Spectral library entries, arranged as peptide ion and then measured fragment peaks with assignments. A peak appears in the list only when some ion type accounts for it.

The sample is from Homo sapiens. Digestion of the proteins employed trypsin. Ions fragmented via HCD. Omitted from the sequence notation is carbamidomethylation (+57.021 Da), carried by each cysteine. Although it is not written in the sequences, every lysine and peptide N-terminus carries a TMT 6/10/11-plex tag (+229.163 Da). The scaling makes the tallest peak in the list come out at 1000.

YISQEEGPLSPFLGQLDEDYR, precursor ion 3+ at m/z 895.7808
120.081 437 immonium F, 136.076 301 immonium Y, 155.082 370 internal-GP,
175.119 248 y1, 183.149 190 internal-PL-28, 185.092 132 internal-SP,
201.124 134 internal-IS, 211.144 97 internal-PL, 217.134 234 internal-PF-28,
230.170 288 whole tag, 241.083 121 internal-EE-18, 245.129 233 internal-PF,
259.093 221 internal-EE, 298.177 102 internal-PLS, 299.172 88 internal-LGQ,
338.183 917 y2, 393.234 206 b1, 453.208 88 y3,
506.318 499 b2, 582.252 169 y4, 593.350 212 b3,
697.278 163 y5, 703.400 133 b4-18, 721.408 422 b4,
810.367 162 y6, 822.458 195 a5, 850.453 513 b5,
938.428 105 y7, 951.498 103 a6, 979.496 503 b6,
995.445 543 y8, 1018.509 149 b7-18, 1036.515 1000 b7,
1108.523 401 y9, 1255.600 163 y10, 1352.652 816 y11
Assignment confidence: 0.99

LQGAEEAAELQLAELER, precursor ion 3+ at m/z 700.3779
115.087 99 internal-AA-28, 143.081 78 internal-AA, 158.093 94 y1-17,
173.092 96 internal-AE-28, 175.119 667 y1, 185.129 96 internal-LA,
201.087 446 internal-AE, 214.155 75 internal-LQ-28, 215.139 116 internal-EL-28,
225.123 126 internal-EL-18, 230.170 250 whole tag, 241.082 142 internal-EE-18,
242.150 219 internal-LQ, 243.134 122 internal-EL, 259.092 255 internal-EE,
272.124 102 internal-EAA, 287.135 92 y2-17, 304.162 144 y2,
314.171 116 internal-AEL, 343.254 173 b1, 400.220 82 y3-17,
417.246 237 y3, 443.318 199 a2, 471.313 278 b2,
528.334 347 b3, 546.289 231 y4, 571.375 121 a4,
599.372 707 b4, 617.326 648 y5, 728.414 859 b5,
730.409 521 y6, 829.463 145 a6, 840.459 100 y7-18,
841.444 175 y7-17, 857.456 927 b6, 858.463 1000 y7,
928.494 457 b7, 971.551 269 y8, 999.530 309 b8,
1100.589 203 y9, 1101.595 218 y9 13C, 1128.574 370 b9,
1171.630 103 y10, 1172.635 123 y10 13C
Assignment confidence: 0.99

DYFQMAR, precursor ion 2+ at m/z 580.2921
112.087 134 immonium R-17, 120.081 532 immonium F, 136.076 227 immonium Y,
157.108 36 y1-18, 158.092 302 y1-17, 175.091 43 internal-MA-28,
175.119 1000 y1, 203.085 53 internal-MA, 229.130 147 y2-17,
230.170 364 whole tag, 246.156 81 y2, 260.106 42 internal-QM,
276.134 124 internal-FQ, 283.144 77 internal-YF-28, 311.139 53 internal-YF,
345.197 477 b1, 360.170 106 y3-17, 377.197 68 y3,
439.198 101 internal-YFQ, 480.266 151 a2, 488.229 57 y4-17,
505.254 84 y4, 508.261 657 b2, 627.334 189 a3,
652.324 121 y5, 655.329 701 b3, 755.393 226 a4,
783.388 771 b4, 815.387 832 y6, 886.431 63 a5,
897.406 36 b5-17, 914.430 164 b5
Assignment confidence: 0.99